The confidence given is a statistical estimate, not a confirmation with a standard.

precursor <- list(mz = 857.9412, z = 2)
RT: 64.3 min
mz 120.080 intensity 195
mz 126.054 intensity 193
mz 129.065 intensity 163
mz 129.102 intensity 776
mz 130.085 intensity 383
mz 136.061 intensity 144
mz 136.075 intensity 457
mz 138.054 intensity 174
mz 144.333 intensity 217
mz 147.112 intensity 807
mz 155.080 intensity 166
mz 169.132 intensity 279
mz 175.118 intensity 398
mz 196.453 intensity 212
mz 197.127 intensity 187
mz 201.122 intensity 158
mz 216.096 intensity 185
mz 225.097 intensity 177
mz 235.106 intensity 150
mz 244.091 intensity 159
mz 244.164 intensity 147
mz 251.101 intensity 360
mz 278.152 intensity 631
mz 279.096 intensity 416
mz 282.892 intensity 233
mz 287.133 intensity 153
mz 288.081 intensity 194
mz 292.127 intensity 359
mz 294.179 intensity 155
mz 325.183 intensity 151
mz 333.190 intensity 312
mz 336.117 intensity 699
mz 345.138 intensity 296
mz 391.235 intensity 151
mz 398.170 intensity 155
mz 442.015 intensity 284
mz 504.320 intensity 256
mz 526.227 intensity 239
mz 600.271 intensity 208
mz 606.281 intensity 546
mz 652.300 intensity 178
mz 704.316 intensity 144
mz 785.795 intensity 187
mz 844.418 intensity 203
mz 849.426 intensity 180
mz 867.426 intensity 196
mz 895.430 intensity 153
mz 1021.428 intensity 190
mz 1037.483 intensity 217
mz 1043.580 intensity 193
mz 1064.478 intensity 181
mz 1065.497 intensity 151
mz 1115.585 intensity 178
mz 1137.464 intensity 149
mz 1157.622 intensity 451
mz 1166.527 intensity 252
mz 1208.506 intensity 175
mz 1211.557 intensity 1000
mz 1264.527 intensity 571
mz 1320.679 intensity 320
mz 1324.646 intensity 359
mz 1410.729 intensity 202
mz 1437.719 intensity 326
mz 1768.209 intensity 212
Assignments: 129.102 [y1-H2O], 130.085 [y1-NH3], 147.112 [y1], 278.152 [y2], 345.138 [int(TQD)], 391.235 [y3], 504.320 [y4], 600.271 [b5], 606.281 [b11 2+], 849.426 [prec-NH3 2+], 867.426 [b8], 1211.557 [b11], 1324.646 [b12], 1437.719 [b13]
Top candidate: AERENPGLTQDIIMK
ID confidence: 0.90
Other candidates: none
Precursor error: -2.4 ppm | Matched intensity: 34% | Backbone bonds with an ion: 6 of 14 | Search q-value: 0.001 | Measured neutral mass: 1713.868 Da

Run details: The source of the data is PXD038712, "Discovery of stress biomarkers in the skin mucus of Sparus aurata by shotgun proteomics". Source organism: Sparus aurata. Experimental condition: material: skin mucus; treatment: hypoxia. Peptides were generated by digestion with trypsin. The data come from Q Exactive.